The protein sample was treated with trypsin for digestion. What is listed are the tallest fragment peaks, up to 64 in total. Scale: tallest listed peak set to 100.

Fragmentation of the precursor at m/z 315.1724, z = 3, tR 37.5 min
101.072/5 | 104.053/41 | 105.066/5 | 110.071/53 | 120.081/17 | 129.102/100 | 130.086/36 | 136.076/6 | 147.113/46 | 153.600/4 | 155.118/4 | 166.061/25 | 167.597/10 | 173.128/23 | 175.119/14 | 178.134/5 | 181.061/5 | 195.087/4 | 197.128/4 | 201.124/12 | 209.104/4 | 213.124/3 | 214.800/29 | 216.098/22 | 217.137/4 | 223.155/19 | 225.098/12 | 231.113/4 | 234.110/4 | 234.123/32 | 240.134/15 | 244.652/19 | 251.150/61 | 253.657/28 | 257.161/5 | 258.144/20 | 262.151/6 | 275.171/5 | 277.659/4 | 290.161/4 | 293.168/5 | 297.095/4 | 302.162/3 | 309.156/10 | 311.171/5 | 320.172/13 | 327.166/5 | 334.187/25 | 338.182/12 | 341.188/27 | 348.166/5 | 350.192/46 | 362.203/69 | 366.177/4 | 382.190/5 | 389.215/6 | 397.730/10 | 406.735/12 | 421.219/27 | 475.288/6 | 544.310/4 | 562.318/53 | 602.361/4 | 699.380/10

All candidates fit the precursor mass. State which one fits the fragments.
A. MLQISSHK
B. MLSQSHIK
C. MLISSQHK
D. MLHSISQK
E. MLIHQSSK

Option D. Series b and y, matched ions: 4 for A, 4 for B, 4 for C, 9 for D and 4 for E.

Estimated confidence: 0.99
Matched peaks: y1 at 147.113, y2 at 275.171, y3 at 362.203, y4 at 475.288, y5 at 562.318, y6 at 699.380, y6++ at 350.192, y7++ at 406.735, b3 at 382.190, y1-H2O at 129.102, y1-NH3 at 130.086, y2-H2O at 257.161, y2-NH3 at 258.144, y5-H2O at 544.310, y6-H2O++ at 341.188, y7-H2O++ at 397.730, a2 at 217.137, int(SI-CO) at 173.128, int(SI) at 201.124, int(SQ) at 216.098, int(LH-CO) at 223.155, int(HS) at 225.098, int(LH) at 251.150, int(LHS-H2O) at 320.172, int(LHS) at 338.182, imm Q at 101.072, imm M at 104.053, imm H at 110.071